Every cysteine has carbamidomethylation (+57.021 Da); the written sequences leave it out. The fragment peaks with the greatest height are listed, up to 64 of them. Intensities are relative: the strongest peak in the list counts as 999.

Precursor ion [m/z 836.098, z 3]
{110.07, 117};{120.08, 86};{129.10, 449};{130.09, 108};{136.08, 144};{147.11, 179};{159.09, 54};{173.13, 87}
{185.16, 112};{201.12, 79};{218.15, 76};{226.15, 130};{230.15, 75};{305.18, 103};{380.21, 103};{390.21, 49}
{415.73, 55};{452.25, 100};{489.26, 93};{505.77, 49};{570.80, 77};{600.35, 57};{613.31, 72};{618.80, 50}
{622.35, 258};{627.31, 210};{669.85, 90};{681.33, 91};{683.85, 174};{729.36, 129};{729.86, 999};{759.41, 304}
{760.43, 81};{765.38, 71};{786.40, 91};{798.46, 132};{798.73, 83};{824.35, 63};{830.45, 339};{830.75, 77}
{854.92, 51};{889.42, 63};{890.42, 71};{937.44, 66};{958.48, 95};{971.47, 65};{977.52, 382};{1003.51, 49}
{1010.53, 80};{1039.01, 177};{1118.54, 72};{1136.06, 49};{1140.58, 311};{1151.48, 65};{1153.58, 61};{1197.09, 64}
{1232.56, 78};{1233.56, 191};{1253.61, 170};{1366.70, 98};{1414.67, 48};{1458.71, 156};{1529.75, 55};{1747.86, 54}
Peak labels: [(147.11, "y1 +K"), (218.15, "y2 +A"), (305.18, "y3 +S"), (452.25, "y4 +F"), (622.35, "y6 +GL"), (759.41, "y7 +H"), (380.21, "y7++"), (830.45, "y8 +A"), (415.73, "y8++"), (977.52, "y9 +F"), (489.26, "y9++"), (1140.58, "y10 +Y"), (854.92, "y15++"), (1039.01, "y18++ +PRD"), (1153.58, "y20++ +TK"), (1197.09, "y21++ +S"), (201.12, "b2 +IS"), (1010.53, "b9"), (505.77, "b9++"), (1253.61, "b11 +NE"), (627.31, "b11++"), (1366.70, "b12 +L"), (683.85, "b12++"), (1529.75, "b13 +Y"), (765.38, "b13++"), (1747.86, "b15 +FA"), (971.47, "b17++ +HG"), (129.10, "y1-H2O"), (130.09, "y1-NH3"), (618.80, "b11-NH3++"), (1136.06, "b20-H2O++"), (173.13, "a2"), (226.15, "internal KP"), (230.15, "internal TK"), (110.07, "imm. H"), (120.08, "imm. F"), (136.08, "imm. Y")]
Peptide matches: {"ISTKPRDPDNELYFAHGLFSAK": "near certain"}
Calculated monoisotopic mass: 2505.2652 Da
Intensity explained: 61%
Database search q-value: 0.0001
Protein match: PI-PLC X domain-containing protein 3 (PLCXD3, Q63HM9)
Organism: Homo sapiens
Precursor neutral mass: 2505.272 Da
Residues the ladder does not order: T3-K4, P5-D7, P8-D9, N10-E11

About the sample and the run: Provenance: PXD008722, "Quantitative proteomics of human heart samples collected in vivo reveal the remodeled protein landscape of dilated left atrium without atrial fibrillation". The material is from Homo sapiens. The digest was prepared with trypsin. Instrument = Q Exactive; fragmentation = HCD.